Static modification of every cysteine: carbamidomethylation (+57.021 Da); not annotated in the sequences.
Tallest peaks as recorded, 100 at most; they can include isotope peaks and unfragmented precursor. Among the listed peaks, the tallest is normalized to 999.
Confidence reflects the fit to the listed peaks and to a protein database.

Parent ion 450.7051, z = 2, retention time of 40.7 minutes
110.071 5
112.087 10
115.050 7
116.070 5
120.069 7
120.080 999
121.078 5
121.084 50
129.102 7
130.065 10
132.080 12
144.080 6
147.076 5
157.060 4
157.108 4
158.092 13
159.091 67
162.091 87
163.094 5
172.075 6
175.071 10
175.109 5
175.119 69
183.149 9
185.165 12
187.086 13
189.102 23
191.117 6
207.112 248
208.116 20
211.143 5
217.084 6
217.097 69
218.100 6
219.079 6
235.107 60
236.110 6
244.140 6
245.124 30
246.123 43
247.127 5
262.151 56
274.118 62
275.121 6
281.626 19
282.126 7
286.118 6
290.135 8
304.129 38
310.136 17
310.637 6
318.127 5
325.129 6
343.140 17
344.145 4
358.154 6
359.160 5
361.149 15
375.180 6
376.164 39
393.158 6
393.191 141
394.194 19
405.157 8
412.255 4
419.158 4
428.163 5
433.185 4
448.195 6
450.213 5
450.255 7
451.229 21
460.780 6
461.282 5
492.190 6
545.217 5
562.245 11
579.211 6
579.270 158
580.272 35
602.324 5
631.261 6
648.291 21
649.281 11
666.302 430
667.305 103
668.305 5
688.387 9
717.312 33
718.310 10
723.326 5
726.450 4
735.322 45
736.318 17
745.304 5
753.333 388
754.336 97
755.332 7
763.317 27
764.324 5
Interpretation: FSSWMSR
Reliability: near certain
Theoretical neutral mass: 899.3960 Da
Error: -0.4 ppm
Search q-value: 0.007
Neutral mass: 899.396 Da
Peak annotations: 112.087: immonium R-NH3; 120.080: immonium F; 121.084: immonium F isotope; 147.076: int SS-CO; 157.060: int SS-H2O; 157.108: y1-H2O; 158.092: y1-NH3; 159.091: immonium W; 175.071: int SS; 175.119: y1; 207.112: a2; 208.116: a2 isotope; 217.097: b2-H2O; 218.100: b2-H2O isotope; 219.079: int MS; 235.107: b2; 236.110: b2 isotope; 244.140: y2-H2O; 245.124: y2-NH3; 246.123: int SW-CO; 247.127: int SW-CO isotope; 262.151: y2; 274.118: int SW; 275.121: int SW isotope; 281.626: y4-NH3^2+; 282.126: y4-NH3^2+ isotope; 304.129: b3-H2O; 318.127: int WM; 343.140: int SSW-H2O; 344.145: int SSW-H2O isotope; 361.149: int SSW; 375.180: y3-H2O; 376.164: y3-NH3; 393.191: y3; 394.194: y3 isotope; 405.157: int SWM; 492.190: int SSWM; 562.245: y4-NH3; 579.270: y4; 580.272: y4 isotope; 648.291: y5-H2O; 649.281: y5-NH3; 666.302: y5; 667.305: y5 isotope; 668.305: y5 2nd isotope; 735.322: y6-H2O; 753.333: y6; 754.336: y6 isotope

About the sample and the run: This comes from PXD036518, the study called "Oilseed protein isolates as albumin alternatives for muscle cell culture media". The sample: organism: Brassica napus; material: rapeseed protein isolate; extract: alkaline extraction, acid precipitation, soluble at pH 7.2, ultrafiltration 3 kDa. The digest was prepared with trypsin. These are HCD spectra acquired on Orbitrap Exploris 480.